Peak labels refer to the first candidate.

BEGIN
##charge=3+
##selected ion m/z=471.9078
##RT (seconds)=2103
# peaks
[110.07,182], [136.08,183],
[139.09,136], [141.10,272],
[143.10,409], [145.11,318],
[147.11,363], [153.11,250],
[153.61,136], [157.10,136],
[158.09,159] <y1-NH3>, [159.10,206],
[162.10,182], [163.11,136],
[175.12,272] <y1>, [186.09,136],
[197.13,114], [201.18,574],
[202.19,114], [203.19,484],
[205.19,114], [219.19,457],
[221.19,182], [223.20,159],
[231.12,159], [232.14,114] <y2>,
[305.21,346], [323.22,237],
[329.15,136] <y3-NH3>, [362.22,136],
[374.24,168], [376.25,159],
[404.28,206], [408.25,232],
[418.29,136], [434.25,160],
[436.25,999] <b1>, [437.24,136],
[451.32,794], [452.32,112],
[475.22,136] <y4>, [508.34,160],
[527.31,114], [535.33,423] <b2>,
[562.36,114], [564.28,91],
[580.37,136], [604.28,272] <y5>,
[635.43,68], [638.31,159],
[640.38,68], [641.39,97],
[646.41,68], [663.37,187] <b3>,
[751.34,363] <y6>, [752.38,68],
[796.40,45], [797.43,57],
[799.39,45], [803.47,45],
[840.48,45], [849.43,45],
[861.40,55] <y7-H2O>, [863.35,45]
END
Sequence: [+304.2054]-MVQFEENGR - 0.99
Modified residues: an iTRAQ 8-plex tag on the N-terminus
Elemental formula: C53[13C]7H96N17[15N]O19S
Explained intensity: 24%
Bond coverage: 7 of 8
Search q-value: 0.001
Protein: T-complex protein 1 subunit gamma (CCT3, P49368)
Neutral mass: 1412.702 Da
Residues the ladder does not order: E6-N7

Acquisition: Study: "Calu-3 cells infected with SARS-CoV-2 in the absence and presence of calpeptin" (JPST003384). Organism: Homo sapiens. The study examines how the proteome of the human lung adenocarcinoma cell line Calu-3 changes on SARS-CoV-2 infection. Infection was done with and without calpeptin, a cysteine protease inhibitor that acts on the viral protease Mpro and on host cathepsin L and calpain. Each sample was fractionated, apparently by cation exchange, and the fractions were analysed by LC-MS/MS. The sample: strain: Calu-3; material: cells. Protease for the digest: trypsin. MS used: TripleTOF 5600.